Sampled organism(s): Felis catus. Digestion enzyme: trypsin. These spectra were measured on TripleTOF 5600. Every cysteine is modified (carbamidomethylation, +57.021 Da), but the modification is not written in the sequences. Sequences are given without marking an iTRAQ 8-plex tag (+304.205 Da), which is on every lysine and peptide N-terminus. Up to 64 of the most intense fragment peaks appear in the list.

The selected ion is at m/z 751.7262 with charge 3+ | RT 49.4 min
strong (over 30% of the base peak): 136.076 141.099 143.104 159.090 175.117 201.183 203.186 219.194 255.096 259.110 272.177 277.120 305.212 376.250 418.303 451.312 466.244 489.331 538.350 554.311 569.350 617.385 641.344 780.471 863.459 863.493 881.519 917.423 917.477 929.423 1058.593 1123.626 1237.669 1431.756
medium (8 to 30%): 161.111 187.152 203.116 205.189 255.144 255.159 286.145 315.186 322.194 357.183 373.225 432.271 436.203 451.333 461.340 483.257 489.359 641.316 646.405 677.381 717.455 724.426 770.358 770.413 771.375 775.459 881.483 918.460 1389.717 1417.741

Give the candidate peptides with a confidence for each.
* AIQYTIENVFESAPNPR (confidence 0.99)

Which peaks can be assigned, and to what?
Y immonium = 136.08 | y1 = 175.12 | y2-NH3 = 255.14 | y2 = 272.18 | tag ion = 305.21 | b1 = 376.25 | a2 = 461.34 | y4-NH3 = 466.24 | b2 = 489.33 | y5 = 554.31 | b3 = 617.39 | y6 = 641.34 | b4 = 780.47 | b5-H2O = 863.49 | b5 = 881.52 | b7 = 1123.63 | b8 = 1237.67

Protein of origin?
Collagen type VI alpha 3 chain (COL6A3, A0ABI7X184), residues 2512 to 2528.